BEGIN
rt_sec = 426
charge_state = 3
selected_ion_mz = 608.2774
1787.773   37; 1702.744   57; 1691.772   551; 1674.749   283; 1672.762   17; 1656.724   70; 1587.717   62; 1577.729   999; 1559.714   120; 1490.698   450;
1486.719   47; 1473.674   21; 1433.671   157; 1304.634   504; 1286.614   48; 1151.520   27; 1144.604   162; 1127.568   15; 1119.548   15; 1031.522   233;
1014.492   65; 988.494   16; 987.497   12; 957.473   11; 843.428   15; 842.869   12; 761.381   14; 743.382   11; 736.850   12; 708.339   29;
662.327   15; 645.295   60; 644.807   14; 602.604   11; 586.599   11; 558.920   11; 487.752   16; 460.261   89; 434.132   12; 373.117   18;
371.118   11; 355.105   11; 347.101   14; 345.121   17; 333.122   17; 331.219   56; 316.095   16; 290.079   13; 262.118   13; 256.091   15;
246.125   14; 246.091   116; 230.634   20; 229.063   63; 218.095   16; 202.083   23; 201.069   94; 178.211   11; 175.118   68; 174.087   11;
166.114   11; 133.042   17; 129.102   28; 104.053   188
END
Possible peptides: {"MNSGEC[+57.0215]LGNVVSDERR": "high, 99%"}
PTMs: carbamidomethylation on C6 | Precursor error: +0.3 ppm | Intensity explained: 88% | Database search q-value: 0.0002 | Observed mass: 1821.810 Da
Explained peaks: imm(M) 104.05; imm(C(cam)) 133.04; y2++ 166.11; internal-NS-CO 174.09; y1 175.12; internal-NS 202.08; a2 218.10; b2-NH3 229.06; y3++ 230.63; b2 246.09; internal-EC[+57.0215] 290.08; b3-NH3 316.10; y2 331.22; b3 333.12; internal-GEC[+57.0215] 347.10; b4-NH3 373.12; internal-SGEC[+57.0215] 434.13; y3 460.26; y8++ 487.75; precursor-NH3+++ 602.60; y5-NH3 645.30; y5 662.33; y12-H2O++ 708.34; y13-H2O++ 736.85; y6-H2O 743.38; y6 761.38; y7-NH3 843.43; y8-NH3 957.47; y9-NH3 1014.49; y9 1031.52; y10-NH3 1127.57; y10 1144.60; y11-H2O 1286.61; y11 1304.63; y12 1433.67; y13-NH3 1473.67; y13 1490.70; y14-H2O 1559.71; y14 1577.73; y15-NH3 1674.75; y15 1691.77

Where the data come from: The digestion used trypsin. MS instrument: Orbitrap Fusion Lumos.